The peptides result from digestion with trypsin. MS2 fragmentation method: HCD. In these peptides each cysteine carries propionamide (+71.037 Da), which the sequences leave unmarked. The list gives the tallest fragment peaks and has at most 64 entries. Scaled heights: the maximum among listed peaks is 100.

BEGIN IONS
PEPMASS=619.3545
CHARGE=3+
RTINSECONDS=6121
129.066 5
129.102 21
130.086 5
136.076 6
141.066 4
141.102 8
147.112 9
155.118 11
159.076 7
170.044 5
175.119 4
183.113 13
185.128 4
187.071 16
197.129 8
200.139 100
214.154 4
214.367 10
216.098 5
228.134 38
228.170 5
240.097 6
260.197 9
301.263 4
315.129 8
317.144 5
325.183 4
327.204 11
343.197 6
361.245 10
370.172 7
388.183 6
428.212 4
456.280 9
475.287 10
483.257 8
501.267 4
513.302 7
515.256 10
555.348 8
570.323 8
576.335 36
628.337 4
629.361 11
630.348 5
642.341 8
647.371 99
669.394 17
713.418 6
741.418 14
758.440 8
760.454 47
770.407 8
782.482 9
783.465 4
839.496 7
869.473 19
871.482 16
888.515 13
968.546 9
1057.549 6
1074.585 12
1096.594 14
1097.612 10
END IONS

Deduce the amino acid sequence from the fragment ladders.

The precursor is at m/z 619.3545, its charge is 3+, and its neutral mass is 1855.042 Da.

Reading from the C-terminal end, the y series starts at water plus a proton (19.018):
y1 147.112: +128.094 = K
y2 260.197: +113.085 = L/I
y3 361.245: +101.048 = T
y4 475.287: +114.042 = N
y5 576.335: +101.048 = T
y6 647.371: +71.036 = A
y7 760.454: +113.083 = L/I
y8 888.515: +128.061 = Q
y? 1074.585: +186.070 = a gap (could be W, or A + D, or E + G, in either order)
Between the last y ion and the whole peptide (MH+): 781.46 = residues not identified by this step

b ions read from the N-terminal end; the starting point is a proton (1.007):
b2 228.134: +227.127 = a gap (could be A + R, or L/I + N, or Q + V, in either order)
b3 327.204: +99.070 = V
b5 570.323: +243.119 = a gap (could be D + K, or G + W, or R + S, in either order)
b6 669.394: +99.071 = V
b7 782.482: +113.088 = L/I
b8 839.496: +57.014 = G
b9 968.546: +129.050 = E
b10 1096.594: +128.048 = Q

Together the steps give (227.127 Da)V(243.119 Da)VLGEQLATNTLK, with each open stretch written as its mass. L stands for leucine or isoleucine, which have the same mass.

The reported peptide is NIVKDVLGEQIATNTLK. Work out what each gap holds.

227.127: NI, 227.127 by calculation
243.119: KD, 243.122 by calculation
Total: 1855.041 Da calculated, 1855.042 Da from the precursor.

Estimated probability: 0.99
Annotation:
147.112 y1 +K
260.197 y2 +L
361.245 y3 +T
475.287 y4 +N
576.335 y5 +T
647.371 y6 +A
760.454 y7 +I
888.515 y8 +Q
1074.585 y10 +GE
228.134 b2 +NI
327.204 b3 +V
570.323 b5 +KD
669.394 b6 +V
782.482 b7 +L
839.496 b8 +G
968.546 b9 +E
1096.594 b10 +Q
129.102 y1-H2O
130.086 y1-NH3
629.361 y6-H2O
630.348 y6-NH3
871.482 y8-NH3
1057.549 y10-NH3
200.139 a2
159.076 internal GE-CO
185.128 internal IA
187.071 internal GE
216.098 internal TN
228.170 internal VK
315.129 internal GEQ
317.144 internal TNT
343.197 internal VKD
388.183 internal ATNT
428.212 internal LGEQ
456.280 internal IVKD